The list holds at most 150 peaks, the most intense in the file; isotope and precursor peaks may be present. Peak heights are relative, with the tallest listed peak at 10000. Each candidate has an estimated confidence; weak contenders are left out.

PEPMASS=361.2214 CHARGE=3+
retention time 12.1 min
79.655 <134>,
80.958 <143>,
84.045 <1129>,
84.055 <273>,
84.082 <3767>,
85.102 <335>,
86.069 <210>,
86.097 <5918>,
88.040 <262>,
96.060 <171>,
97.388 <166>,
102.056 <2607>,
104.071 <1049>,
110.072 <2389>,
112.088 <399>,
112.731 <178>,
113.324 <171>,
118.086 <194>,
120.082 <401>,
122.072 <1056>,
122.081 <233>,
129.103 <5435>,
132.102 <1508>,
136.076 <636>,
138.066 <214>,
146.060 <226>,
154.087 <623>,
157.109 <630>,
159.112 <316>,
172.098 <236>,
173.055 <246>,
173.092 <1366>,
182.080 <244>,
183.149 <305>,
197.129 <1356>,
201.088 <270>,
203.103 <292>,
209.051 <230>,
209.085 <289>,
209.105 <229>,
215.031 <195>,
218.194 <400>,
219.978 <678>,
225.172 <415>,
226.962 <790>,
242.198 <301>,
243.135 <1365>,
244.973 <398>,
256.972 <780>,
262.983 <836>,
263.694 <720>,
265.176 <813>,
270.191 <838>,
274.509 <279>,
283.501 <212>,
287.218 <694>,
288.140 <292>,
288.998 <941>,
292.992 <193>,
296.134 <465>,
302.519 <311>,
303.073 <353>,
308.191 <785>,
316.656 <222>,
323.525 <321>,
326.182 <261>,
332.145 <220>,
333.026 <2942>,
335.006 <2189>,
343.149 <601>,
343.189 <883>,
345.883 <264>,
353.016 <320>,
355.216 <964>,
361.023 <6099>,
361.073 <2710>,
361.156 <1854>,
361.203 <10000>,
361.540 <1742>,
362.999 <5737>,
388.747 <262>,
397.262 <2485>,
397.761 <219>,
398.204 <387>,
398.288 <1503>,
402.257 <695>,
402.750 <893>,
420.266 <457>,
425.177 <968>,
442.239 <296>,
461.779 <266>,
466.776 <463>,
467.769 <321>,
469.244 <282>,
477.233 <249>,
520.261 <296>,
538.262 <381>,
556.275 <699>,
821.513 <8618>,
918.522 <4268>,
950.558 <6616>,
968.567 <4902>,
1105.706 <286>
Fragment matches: y1 (132.102) | y3 (398.204) | y4 (469.244) | y5 (556.275) | b2 (270.191) | b3 (398.288) | b4 2+ (263.694) | b7 (821.513) | b8 (950.558) | y2-H2O (243.135) | y5-H2O (538.262) | b7-H2O 2+ (402.257) | b7-NH3 2+ (402.750) | b8-H2O 2+ (466.776) | a2 (242.198) | precursor-H2O 3+ (355.216) | internal SAH (296.134) | internal SAHE (425.177) | Imm-E-H2O (84.045) | Imm-K-NH3 (84.082) | Imm-L/I (86.097) | Imm-E (102.056) | Imm-H (110.072) | Imm-R-NH3 (112.088)
Assignment: RLKKSAHEI (prob. 99%)
Elemental formula: C47H84N16O13; Bonds covered: 7 of 8; Protein: Protein spire homolog 1 (SPIRE1, Q08AE8); Position in protein: 332-340; Species: Homo sapiens; Measured neutral mass: 1080.642 Da

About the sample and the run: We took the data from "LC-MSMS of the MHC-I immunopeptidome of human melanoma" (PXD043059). Species sampled: Homo sapiens. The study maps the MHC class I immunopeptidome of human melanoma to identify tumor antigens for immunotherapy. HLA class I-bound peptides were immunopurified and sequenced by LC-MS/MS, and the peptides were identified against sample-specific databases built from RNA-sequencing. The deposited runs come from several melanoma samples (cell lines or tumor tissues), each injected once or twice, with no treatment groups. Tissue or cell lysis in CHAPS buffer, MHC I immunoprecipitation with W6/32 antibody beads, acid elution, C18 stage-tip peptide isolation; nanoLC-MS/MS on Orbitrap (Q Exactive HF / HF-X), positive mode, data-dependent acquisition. Recorded for this sample: extract: MHC class I immunoprecipitated peptides. The peptides were analyzed without enzymatic digestion.